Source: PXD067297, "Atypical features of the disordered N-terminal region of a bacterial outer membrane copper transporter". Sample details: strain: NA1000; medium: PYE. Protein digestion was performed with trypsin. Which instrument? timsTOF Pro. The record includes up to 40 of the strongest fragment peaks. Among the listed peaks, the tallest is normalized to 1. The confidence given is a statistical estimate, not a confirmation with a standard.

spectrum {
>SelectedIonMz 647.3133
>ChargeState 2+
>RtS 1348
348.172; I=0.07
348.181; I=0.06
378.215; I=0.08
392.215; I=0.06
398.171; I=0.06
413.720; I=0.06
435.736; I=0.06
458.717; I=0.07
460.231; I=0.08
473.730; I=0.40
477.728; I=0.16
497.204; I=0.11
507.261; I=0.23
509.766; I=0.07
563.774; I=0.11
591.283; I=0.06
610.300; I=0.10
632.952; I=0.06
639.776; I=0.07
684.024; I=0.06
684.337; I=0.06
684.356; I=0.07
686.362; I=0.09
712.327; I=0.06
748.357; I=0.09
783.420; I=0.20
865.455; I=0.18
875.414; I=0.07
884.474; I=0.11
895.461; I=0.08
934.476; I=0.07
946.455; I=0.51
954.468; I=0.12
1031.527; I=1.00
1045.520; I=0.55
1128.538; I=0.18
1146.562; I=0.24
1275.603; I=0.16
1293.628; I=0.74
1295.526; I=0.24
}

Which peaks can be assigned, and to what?
348.181 y3, 684.337 y6, 934.476 y8, 1031.527 y9, 610.300 b5, 875.414 b7, 946.455 b8, 473.730 b8(2+), 1045.520 b9, 1146.562 b10, 507.261 y9-H2O(2+), 1293.628 precursor, 684.356 internal PHLHQA

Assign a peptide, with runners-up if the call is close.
{"FDPHLHQAVTE": 0.99}

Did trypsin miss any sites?
Missed sites: 0.

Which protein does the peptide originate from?
Protein GrpE (grpE, B8GXP4), residues 126 to 136.